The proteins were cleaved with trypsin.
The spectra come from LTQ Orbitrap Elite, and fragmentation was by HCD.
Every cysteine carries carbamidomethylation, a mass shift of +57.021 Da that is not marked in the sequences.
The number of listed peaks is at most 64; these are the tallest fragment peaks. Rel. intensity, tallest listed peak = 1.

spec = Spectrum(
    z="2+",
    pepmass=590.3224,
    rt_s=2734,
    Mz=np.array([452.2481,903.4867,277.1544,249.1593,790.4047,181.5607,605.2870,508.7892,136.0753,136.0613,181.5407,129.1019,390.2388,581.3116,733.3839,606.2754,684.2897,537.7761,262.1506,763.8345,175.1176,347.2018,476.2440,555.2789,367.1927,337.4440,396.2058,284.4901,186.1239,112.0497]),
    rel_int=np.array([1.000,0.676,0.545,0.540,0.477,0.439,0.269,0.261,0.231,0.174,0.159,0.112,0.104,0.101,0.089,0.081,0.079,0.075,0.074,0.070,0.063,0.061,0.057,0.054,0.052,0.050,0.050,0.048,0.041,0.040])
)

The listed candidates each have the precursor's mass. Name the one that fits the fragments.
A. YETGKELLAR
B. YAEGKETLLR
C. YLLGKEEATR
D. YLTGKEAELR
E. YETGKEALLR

The answer is C. Matched b and y ions per candidate: 2 for A, 2 for B, 12 for C, 5 for D and 2 for E.

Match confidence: 0.99
Fragment matches: immonium Y = 136.08, y1+ = 175.12, int(GK) = 186.12, a2+ = 249.16, b2+ = 277.15, y3+ = 347.20, y6++ = 367.19, b3+ = 390.24, y8++ = 452.25, y4+ = 476.24, y9++ = 508.79, precursor-H2O++ = 581.31, y5+ = 605.29, y6+ = 733.38, y7+ = 790.40, y8+ = 903.49